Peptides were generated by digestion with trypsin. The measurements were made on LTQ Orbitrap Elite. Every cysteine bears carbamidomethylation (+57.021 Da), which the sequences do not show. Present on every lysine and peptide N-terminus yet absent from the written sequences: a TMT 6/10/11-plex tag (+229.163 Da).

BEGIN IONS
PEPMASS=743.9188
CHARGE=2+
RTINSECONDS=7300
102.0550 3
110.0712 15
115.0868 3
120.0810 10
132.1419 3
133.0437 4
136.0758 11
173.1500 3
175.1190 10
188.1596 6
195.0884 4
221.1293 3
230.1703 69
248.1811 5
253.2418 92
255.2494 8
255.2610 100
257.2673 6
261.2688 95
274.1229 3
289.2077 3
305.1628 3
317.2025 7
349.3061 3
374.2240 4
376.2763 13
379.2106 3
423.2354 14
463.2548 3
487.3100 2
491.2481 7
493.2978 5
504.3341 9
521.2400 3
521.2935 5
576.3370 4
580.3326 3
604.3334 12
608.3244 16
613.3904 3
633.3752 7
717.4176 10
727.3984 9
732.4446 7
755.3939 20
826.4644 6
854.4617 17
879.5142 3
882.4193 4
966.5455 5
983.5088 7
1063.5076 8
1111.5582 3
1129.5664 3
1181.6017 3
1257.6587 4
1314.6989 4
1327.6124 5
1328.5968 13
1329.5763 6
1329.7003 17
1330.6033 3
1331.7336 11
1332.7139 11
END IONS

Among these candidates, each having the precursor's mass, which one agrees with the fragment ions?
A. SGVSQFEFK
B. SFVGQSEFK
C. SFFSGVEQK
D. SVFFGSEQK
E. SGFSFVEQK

E - SGFSFVEQK. Matches among the b and y ions: 4 for A, 3 for B, 9 for C, 7 for D and 14 for E.

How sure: very high
Peak annotations: 376.2763 -> y1; 504.3341 -> y2; 633.3752 -> y3; 732.4446 -> y4; 879.5142 -> y5; 966.5455 -> y6; 317.2025 -> b1; 374.2240 -> b2; 521.2935 -> b3; 608.3244 -> b4; 755.3939 -> b5; 854.4617 -> b6; 983.5088 -> b7; 1111.5582 -> b8; 487.3100 -> y2-NH3; 289.2077 -> a1; 493.2978 -> a3; 580.3326 -> a4; 727.3984 -> a5; 826.4644 -> a6; 102.0550 -> imm E; 120.0810 -> imm F; 230.1703 -> whole tag